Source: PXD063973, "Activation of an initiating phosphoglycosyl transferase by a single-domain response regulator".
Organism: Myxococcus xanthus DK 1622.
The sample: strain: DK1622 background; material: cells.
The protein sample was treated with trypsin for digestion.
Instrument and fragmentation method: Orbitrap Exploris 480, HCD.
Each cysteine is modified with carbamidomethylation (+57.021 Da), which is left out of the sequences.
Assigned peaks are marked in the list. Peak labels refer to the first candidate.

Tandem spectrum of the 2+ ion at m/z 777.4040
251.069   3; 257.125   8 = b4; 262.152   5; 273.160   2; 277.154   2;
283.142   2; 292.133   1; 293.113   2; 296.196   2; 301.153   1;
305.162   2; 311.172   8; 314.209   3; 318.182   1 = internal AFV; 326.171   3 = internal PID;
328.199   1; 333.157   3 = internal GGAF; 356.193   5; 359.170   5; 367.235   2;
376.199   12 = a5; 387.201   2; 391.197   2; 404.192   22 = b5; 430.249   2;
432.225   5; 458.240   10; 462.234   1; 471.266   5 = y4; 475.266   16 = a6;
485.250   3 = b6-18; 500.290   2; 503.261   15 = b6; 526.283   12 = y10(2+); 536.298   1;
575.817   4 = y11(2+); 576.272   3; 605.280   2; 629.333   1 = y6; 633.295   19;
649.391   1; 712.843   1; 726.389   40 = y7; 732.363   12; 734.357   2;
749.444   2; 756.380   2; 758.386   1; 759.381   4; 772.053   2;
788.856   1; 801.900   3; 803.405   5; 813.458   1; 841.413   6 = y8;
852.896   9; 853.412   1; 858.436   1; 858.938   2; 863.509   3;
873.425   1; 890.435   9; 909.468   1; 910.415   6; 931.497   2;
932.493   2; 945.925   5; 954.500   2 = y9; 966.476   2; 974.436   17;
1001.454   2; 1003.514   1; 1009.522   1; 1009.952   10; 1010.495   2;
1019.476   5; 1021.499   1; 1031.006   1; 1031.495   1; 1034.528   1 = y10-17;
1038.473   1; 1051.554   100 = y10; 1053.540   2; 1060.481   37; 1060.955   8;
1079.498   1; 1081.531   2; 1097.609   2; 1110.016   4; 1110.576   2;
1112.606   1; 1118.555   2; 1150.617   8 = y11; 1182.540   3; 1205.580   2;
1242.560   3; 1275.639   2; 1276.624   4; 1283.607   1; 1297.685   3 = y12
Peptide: AGGAFVPIDPSAPAQR
Reliability: almost certain
Alternatives: none
PTMs: none
Chemical formula: C69H108N20O21
Explained intensity: 47%
Bonds covered: 8 of 15
Protein's organism: Myxococcus xanthus